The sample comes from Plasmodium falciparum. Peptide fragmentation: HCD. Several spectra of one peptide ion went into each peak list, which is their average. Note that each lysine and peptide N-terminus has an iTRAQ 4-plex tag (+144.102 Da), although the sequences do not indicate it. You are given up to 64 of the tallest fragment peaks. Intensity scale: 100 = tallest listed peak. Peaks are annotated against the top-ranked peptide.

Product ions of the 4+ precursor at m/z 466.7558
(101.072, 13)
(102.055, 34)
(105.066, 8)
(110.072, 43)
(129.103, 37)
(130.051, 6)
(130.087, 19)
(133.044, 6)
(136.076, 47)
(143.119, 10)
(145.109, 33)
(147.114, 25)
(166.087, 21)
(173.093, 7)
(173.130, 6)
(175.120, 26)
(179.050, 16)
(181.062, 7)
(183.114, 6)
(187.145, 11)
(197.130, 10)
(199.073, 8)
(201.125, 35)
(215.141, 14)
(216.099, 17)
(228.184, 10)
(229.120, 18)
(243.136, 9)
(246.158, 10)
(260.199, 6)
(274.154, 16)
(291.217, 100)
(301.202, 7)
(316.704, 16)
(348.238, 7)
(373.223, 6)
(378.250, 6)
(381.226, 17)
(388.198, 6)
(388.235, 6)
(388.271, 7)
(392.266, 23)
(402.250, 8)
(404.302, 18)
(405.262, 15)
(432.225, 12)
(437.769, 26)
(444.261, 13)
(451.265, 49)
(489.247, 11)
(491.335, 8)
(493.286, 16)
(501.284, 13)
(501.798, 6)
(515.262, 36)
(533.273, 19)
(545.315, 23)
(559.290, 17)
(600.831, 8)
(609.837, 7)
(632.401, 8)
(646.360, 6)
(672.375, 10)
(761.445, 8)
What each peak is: 175.120 is y1 +R; 632.401 is y4 +ANK; 316.704 is y4²⁺; 761.445 is y5 +E; 381.226 is y5²⁺; 437.769 is y6²⁺ +L; 501.798 is y7²⁺ +Q; 545.315 is y8²⁺ +S; 609.837 is y9²⁺ +E; 274.154 is b1 +E; 432.225 is b3 +TG; 533.273 is b4 +T; 646.360 is b5 +L; 493.286 is y7-NH3²⁺; 600.831 is y9-H2O²⁺; 515.262 is b4-H2O; 246.158 is a1; 101.072 is immonium Q; 102.055 is immonium E; 145.109 is cleaved tag
Shortlist:
#1 ETGTLESQLEANKR 0.99
Elemental formula: C72[13C]6H134N22[15N]2O28
Bonds covered: 10 of 13